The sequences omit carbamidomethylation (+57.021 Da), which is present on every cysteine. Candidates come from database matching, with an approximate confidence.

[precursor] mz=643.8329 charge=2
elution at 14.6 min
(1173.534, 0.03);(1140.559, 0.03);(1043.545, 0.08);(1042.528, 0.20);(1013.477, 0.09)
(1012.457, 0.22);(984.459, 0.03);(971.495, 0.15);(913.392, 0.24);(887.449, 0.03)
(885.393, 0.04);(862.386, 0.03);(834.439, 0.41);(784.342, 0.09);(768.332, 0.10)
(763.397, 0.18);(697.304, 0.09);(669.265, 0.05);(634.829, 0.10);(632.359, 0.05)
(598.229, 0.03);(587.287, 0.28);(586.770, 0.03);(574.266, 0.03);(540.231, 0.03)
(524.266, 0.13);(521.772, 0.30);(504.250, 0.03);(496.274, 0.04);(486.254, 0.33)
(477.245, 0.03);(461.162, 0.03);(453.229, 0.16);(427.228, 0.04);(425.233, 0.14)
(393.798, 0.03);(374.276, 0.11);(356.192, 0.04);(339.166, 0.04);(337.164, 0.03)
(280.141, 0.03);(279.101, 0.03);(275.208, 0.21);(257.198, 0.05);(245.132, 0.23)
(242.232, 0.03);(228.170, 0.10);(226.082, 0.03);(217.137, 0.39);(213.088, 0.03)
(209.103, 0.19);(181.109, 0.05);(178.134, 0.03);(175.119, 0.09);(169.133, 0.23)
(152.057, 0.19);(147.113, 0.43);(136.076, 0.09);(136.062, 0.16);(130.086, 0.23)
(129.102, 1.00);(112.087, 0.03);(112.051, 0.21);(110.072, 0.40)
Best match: LMAHAMEEVKK
Confidence: 0.99
Modifications: none
Formula: C55H95N15O16S2
Monoisotopic mass: 1285.6523 Da
Error: -0.8 ppm
Explained intensity: 76%
Cleavages seen: 10 of 10
Protein: KH domain-containing, RNA-binding, signal transduction-associated protein 1 (KHDRBS1, Q07666)
Location: 243-253
Stretches of unproven order: none
Fragment assignments:
110.07,imm(H)
129.10,y1-H2O
130.09,y1-NH3
147.11,y1
181.11,int. AH-CO
209.10,int. AH
217.14,a2
228.17,int. VK
245.13,b2
257.20,y2-H2O
275.21,y2
280.14,int. AHA
374.28,y3
425.23,a4
453.23,b4
477.25,y8-H2O^2+
486.25,y8^2+
521.77,y9^2+
524.27,b5
587.29,y10^2+
632.36,y5
634.83,p-H2O^2+
763.40,y6
784.34,b7
834.44,y7
885.39,a8
913.39,b8
971.50,y8
984.46,a9
1012.46,b9
1042.53,y9
1140.56,b10

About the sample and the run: Sample origin: Homo sapiens. Experimental condition: run type: fraction series; strain: Hep3B; material: cells; health: hepatocellular carcinoma; method: Q Exactive, data-dependent LC-MS/MS; fraction: fraction 4. Dissociation method: HCD.